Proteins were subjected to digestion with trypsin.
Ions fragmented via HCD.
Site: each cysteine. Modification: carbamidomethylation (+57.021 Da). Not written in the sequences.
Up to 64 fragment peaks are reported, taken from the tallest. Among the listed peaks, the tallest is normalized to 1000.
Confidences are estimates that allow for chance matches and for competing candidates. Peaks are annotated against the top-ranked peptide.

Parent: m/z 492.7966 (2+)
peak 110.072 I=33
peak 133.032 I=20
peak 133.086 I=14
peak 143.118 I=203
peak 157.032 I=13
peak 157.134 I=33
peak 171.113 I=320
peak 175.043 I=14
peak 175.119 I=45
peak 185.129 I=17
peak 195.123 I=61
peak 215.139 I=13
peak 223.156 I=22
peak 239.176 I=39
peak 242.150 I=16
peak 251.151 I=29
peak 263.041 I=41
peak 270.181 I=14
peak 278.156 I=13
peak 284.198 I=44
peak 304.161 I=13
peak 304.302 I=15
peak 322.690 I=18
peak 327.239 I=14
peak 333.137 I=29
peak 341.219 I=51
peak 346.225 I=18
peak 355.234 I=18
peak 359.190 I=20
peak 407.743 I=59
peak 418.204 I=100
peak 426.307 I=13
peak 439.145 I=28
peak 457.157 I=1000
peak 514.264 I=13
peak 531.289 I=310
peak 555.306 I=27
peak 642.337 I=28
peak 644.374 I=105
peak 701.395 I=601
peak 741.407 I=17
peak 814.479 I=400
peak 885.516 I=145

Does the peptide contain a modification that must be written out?
Nope.

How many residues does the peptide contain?
The peptide is 9 residues long.

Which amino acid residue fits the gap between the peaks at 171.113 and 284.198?
The residue mass of leucine or isoleucine (L/I) is 113.084, which matches the gap of 113.085.

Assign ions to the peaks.
143.118 = a2; 157.134 = internal-AL-CO; 171.113 = b2; 175.119 = y1; 185.129 = internal-AL; 242.150 = internal-ALG; 284.198 = b3; 304.161 = y2; 322.690 = y5^2+; 341.219 = b4; 355.234 = internal-ALGI; 407.743 = y7^2+; 418.204 = y3; 514.264 = y4-NH3; 531.289 = y4; 644.374 = y5; 701.395 = y6; 814.479 = y7; 885.516 = y8

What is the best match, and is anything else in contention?
VALGILNER (confident)

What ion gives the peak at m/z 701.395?
Assignment for m/z 701.395: y6, i.e. the last 6 residues (GILNER), charge 1+.

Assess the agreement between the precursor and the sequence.
Theoretical m/z = 492.7955, thus error = +2.3 ppm.

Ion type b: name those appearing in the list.
b2, b3 and b4.

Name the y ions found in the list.
y1, y2, y3, y4, y5, y6, y7 and y8.